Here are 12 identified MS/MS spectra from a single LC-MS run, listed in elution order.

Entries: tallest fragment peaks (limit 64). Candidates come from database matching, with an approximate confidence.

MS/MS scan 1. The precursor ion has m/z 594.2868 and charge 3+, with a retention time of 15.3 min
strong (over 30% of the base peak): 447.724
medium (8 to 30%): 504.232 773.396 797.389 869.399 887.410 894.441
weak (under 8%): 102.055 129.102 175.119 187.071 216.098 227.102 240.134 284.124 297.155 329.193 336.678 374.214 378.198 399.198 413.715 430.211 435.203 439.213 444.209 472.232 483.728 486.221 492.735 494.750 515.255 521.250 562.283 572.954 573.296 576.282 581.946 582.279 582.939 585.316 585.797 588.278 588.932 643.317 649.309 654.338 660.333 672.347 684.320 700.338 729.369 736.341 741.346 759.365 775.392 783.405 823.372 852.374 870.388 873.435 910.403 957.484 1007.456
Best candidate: QKSVEEGEPPGQGEGPR 90%
Order not shown by the fragments: Q1-E8, G13-E14, G15-P16
Ion assignments:
- immonium E, 102.055
- y1, 175.119
- int EG, 187.071
- int EP, 227.102
- b2-NH3, 240.134
- int GEP, 284.124
- y3, 329.193
- y8++, 399.198
- b8-H2O++, 435.203
- y9-NH3++, 439.213
- b8++, 444.209
- y9++, 447.724
- b9-H2O++, 483.728
- b9++, 492.735
- y5, 515.255
- precursor-H2O+++, 588.278
- y6, 643.317
- b6-NH3, 684.320
- y7, 700.338
- b7-NH3, 741.346
- y8, 797.389
- b8-H2O, 869.399
- b8-NH3, 870.388
- b8, 887.410
- y9, 894.441

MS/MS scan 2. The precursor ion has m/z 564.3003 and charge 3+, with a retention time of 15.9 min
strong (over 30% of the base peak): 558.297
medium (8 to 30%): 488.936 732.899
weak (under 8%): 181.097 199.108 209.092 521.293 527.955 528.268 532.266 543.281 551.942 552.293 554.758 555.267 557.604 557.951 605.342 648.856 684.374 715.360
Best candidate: EPPASGSHRVLSGTAPK 90%
Order not shown by the fragments: E1-P2, G6-K17
Ion assignments:
- a2, 199.108
- b2-H2O, 209.092
- y15+++, 488.936
- y6-NH3, 543.281
- precursor-H2O+++, 558.297
- y12++, 605.342
- y13++, 648.856
- y14++, 684.374
- b15-H2O++, 715.360
- y15++, 732.899

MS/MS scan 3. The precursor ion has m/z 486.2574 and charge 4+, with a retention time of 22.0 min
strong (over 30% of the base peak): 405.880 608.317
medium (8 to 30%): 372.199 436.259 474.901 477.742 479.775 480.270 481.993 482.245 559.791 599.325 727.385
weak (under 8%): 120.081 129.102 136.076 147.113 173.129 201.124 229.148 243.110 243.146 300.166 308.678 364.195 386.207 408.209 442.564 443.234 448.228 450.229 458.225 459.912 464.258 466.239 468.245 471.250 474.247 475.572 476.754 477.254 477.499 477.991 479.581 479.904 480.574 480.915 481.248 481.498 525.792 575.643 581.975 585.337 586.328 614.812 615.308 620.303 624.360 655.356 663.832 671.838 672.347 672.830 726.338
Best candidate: RNTLNQPC[Carbamidomethyl]SGSVSLRPR 90%
Order not shown by the fragments: R1-T3, G10-R17
Ion assignments:
- int SL-CO, 173.129
- int SL, 201.124
- int NQ, 243.110
- b4++, 243.146
- b5++, 300.166
- b6++, 364.195
- b3, 372.199
- y11+++, 405.880
- y8++, 436.259
- y9++, 479.775
- y10++, 559.791
- b5, 599.325
- y11++, 608.317
- y12-NH3++, 663.832
- y12++, 672.347
- b6, 727.385

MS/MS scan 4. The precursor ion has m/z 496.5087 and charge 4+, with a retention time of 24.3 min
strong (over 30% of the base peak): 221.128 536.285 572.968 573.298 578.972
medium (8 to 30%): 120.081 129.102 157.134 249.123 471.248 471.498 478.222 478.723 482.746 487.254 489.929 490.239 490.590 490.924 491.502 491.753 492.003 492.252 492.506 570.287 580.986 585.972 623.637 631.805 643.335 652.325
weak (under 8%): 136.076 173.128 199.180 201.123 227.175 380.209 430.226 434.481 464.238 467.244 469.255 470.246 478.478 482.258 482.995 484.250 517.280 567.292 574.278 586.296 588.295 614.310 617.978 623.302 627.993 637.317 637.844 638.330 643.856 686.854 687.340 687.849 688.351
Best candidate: TFQGSSDLIRHQVTHTR 85%
Order not shown by the fragments: S5-V13, T14-R17
Ion assignments:
- immonium F, 120.081
- a2, 221.128
- b2, 249.123
- y15++++, 434.481
- y16++++, 471.248
- y16++++ 13C, 471.498
- b13+++, 490.590
- b13+++ 13C, 490.924
- precursor-H2O++++, 492.003
- precursor-NH3++++, 492.252
- precursor-NH3++++ 13C, 492.506
- y13+++, 517.280
- y14+++, 536.285
- y15+++, 578.972
- y16+++, 627.993

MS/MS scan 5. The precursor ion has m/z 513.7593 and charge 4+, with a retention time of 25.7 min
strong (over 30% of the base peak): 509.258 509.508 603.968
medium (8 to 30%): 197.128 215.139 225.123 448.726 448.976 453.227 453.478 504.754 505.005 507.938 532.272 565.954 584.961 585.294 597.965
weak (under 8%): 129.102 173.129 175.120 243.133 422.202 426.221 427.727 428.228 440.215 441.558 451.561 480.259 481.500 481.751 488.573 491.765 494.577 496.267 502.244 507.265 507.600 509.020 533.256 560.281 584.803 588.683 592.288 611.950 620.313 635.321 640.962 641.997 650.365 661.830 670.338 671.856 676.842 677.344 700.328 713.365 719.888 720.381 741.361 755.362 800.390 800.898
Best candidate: ELGGTLEYRHGQWVNHR 99%
Order not shown by the fragments: Y8-H10, G11-V14, N15-H16
Ion assignments:
- y1, 175.120
- a2, 215.139
- b2-H2O, 225.123
- b2, 243.133
- y3, 426.221
- b5-H2O, 440.215
- y7++, 448.726
- y10+++, 451.561
- y15++++, 453.227
- y15++++ 13C, 453.478
- y16++++, 481.500
- y16++++ 13C, 481.751
- y11+++, 494.577
- precursor-H2O++++, 509.258
- precursor-NH3++++, 509.508
- y12+++, 532.272
- y13+++, 565.954
- y14+++, 584.961
- y14+++ 13C, 585.294
- y15+++, 603.968
- y10++, 676.842
- y10++ 13C, 677.344
- y11++, 741.361
- b13-H2O++, 755.362

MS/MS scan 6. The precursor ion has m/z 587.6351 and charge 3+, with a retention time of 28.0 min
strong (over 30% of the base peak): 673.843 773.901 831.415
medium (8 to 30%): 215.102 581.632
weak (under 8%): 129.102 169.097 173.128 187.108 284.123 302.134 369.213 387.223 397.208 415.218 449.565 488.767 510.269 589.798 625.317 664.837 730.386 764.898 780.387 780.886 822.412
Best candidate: VDSLPASDDKDLSVATK 90%
Order not shown by the fragments: S7-D8, D9-K17
Ion assignments:
- y1-H2O, 129.102
- int PA, 169.097
- a2, 187.108
- b2, 215.102
- b3-H2O, 284.123
- b3, 302.134
- int SLPA, 369.213
- a4, 387.223
- b4-H2O, 397.208
- b4, 415.218
- y9++, 488.767
- precursor-H2O+++, 581.632
- y11++, 589.798
- y12++, 625.317
- y13-H2O++, 664.837
- y13++, 673.843
- y14++, 730.386
- y15-H2O++, 764.898
- y15++, 773.901
- y16-H2O++, 822.412
- y16++, 831.415

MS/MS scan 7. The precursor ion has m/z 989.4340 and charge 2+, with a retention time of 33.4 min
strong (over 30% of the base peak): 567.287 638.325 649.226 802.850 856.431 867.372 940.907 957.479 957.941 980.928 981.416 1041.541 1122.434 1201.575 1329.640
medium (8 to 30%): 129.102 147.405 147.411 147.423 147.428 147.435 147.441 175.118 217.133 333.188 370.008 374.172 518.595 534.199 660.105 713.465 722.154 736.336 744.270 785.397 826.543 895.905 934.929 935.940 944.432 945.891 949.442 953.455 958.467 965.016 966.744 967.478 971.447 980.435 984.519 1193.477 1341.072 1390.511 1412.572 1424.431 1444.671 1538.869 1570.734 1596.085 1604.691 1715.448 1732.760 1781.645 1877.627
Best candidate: PFEC[Carbamidomethyl]DQC[Carbamidomethyl]GKAFASFSAR 99%
Order not shown by the fragments: S13-F14, S15-A16
Ion assignments:
- y1, 175.118
- a2, 217.133
- y3, 333.188
- b3, 374.172
- b4, 534.199
- y5, 567.287
- y6, 638.325
- b5, 649.226
- y7, 785.397
- y14++, 802.850
- y8, 856.431
- y15++, 867.372
- y16++, 940.907
- precursor-H2O++, 980.435
- precursor-NH3++, 980.928
- y9, 984.519
- y10, 1041.541
- b9, 1122.434
- b10, 1193.477
- y11, 1201.575
- y12, 1329.640
- y13, 1444.671
- y14, 1604.691

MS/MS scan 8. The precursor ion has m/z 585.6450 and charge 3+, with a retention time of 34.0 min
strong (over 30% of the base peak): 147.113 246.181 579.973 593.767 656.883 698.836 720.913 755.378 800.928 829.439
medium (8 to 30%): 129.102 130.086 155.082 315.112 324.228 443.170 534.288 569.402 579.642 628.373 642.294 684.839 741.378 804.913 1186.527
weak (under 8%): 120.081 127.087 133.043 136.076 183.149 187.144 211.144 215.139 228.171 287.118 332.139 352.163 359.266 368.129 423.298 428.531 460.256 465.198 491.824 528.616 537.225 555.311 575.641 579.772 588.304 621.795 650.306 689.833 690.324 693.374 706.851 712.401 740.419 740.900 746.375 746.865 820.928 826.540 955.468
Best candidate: PGC[Carbamidomethyl]QGGSERGSIPLLVK 99%
Order not shown by the fragments: G6-E8, G10-S11
Ion assignments:
- a2, 127.087
- y1-H2O, 129.102
- y1-NH3, 130.086
- immonium C(cam), 133.043
- y1, 147.113
- b2, 155.082
- int IP-CO, 183.149
- int IP, 211.144
- y2-H2O, 228.171
- y2, 246.181
- a3, 287.118
- b3, 315.112
- int IPL, 324.228
- y3, 359.266
- int PLLV, 423.298
- b4, 443.170
- b9++, 465.198
- y9++, 491.824
- y15+++, 534.288
- b11++, 537.225
- y5, 569.402
- precursor-H2O+++, 579.642
- precursor-NH3+++, 579.973
- b12++, 593.767
- y12++, 628.373
- b13++, 642.294
- y13++, 656.883
- b14-H2O++, 689.833
- b14-NH3++, 690.324
- b14++, 698.836
- y14-NH3++, 712.401
- y14++, 720.913
- b15-H2O++, 746.375
- b15-NH3++, 746.865
- b15++, 755.378
- y15++, 800.928
- b16++, 804.913
- y16-NH3++, 820.928
- y8, 826.540
- y16++, 829.439
- b12, 1186.527

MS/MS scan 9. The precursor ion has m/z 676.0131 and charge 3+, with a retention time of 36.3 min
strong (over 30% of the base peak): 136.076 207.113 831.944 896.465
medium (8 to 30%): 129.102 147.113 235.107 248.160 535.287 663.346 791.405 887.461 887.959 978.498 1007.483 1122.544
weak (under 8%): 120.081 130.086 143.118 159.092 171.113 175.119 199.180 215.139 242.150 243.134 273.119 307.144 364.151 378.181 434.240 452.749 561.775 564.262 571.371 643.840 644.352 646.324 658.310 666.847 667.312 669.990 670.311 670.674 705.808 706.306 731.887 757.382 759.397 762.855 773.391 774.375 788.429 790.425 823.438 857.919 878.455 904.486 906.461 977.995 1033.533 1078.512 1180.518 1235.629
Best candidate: AYESIRVSSELQQTWTK 99%
Order not shown by the fragments: R6-S8
Ion assignments:
- y1-H2O, 129.102
- y1-NH3, 130.086
- immonium Y, 136.076
- y1, 147.113
- immonium W, 159.092
- a2, 207.113
- int EL-CO, 215.139
- b2, 235.107
- int LQ, 242.150
- int EL, 243.134
- y2, 248.160
- b3, 364.151
- y3, 434.240
- y7++, 452.749
- y4, 535.287
- b10++, 561.775
- b5, 564.262
- y5-NH3, 646.324
- y5, 663.346
- y12++, 731.887
- y6-H2O, 773.391
- y6-NH3, 774.375
- y13++, 788.429
- y6, 791.405
- y14-NH3++, 823.438
- y14++, 831.944
- y7-NH3, 887.461
- y15-NH3++, 887.959
- y15++, 896.465
- y7, 904.486
- b8, 906.461
- y16++, 977.995
- y16++ 13C, 978.498
- y8, 1033.533
- b10, 1122.544
- b11, 1235.629

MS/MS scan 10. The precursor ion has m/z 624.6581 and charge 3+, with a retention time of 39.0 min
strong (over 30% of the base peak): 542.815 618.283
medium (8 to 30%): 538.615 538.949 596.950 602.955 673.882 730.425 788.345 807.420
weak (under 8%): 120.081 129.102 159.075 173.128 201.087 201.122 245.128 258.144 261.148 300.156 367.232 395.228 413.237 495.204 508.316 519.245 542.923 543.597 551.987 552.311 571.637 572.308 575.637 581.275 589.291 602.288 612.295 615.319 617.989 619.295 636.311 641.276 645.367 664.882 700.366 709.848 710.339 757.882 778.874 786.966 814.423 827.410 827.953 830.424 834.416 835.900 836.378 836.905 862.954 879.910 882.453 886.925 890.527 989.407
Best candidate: FPLDEADPRNSSIAALR 90%
Order not shown by the fragments: A6-D7, P8-R17
Ion assignments:
- immonium F, 120.081
- b2, 245.128
- y10++, 542.815
- y16+++, 575.637
- b5, 602.288
- int PLDEAD, 641.276
- y13++, 700.366
- y14++, 757.882
- b7, 788.345
- y15++, 814.423
- y16++, 862.954

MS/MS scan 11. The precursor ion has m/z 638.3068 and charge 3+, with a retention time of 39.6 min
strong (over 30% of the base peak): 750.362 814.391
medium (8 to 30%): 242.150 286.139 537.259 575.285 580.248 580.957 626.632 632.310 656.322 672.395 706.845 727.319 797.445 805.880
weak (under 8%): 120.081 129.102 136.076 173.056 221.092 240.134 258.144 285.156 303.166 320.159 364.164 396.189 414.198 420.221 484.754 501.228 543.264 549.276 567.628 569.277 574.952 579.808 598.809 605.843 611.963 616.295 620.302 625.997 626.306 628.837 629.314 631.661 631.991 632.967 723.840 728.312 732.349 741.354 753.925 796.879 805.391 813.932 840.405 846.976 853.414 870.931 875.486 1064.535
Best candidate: GDLQSTDVEKIFC[Carbamidomethyl]ASSR 99%
Order not shown by the fragments: G1-D2, A14-R17
Ion assignments:
- immonium F, 120.081
- b2, 173.056
- int LQ, 242.150
- a3, 258.144
- b3, 286.139
- y6++, 364.164
- b4-H2O, 396.189
- b4, 414.198
- y4, 420.221
- y8++, 484.754
- b5, 501.228
- b10++, 537.259
- y14+++, 543.264
- y9++, 549.276
- y5, 580.248
- y15+++, 580.957
- y10++, 598.809
- precursor-H2O+++, 632.310
- y11++, 656.322
- y12++, 706.845
- y6, 727.319
- y13-H2O++, 741.354
- y13++, 750.362
- y14-H2O++, 805.391
- y14-NH3++, 805.880
- y14++, 814.391
- y7, 840.405
- y15++, 870.931

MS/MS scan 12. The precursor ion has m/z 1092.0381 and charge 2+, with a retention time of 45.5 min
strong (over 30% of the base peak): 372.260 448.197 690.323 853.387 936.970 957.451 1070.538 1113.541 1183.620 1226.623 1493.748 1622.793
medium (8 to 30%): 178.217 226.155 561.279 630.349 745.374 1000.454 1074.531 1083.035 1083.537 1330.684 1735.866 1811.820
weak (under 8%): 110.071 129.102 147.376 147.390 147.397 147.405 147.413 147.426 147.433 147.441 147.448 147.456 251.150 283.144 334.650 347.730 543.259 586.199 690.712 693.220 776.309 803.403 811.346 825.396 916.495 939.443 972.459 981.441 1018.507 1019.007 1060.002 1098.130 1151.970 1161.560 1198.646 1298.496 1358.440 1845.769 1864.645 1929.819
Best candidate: FYHIEYFLLPDDEEPKK 99%
Order not shown by the fragments: P10-D11, P15-K17
Ion assignments:
- immonium H, 110.071
- y1-H2O, 129.102
- int PK, 226.155
- int HI, 251.150
- a2, 283.144
- y3, 372.260
- b3, 448.197
- int YHIE, 543.259
- b4, 561.279
- int PDDEE, 586.199
- y5, 630.349
- b5, 690.323
- y6, 745.374
- a6, 825.396
- b6, 853.387
- y15++, 936.970
- y8-H2O, 939.443
- y8, 957.451
- a7, 972.459
- b7, 1000.454
- y16++, 1018.507
- y16++ 13C, 1019.007
- y9, 1070.538
- precursor-H2O++, 1083.035
- precursor-H2O++ 13C, 1083.537
- b8, 1113.541
- y10, 1183.620
- b9, 1226.623
- y11, 1330.684
- y12, 1493.748
- y13, 1622.793
- y14, 1735.866
- b14, 1811.820

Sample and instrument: Sample details: run type: standard. Spectra were acquired by HCD fragmentation. These are synthetic peptides, not a digest.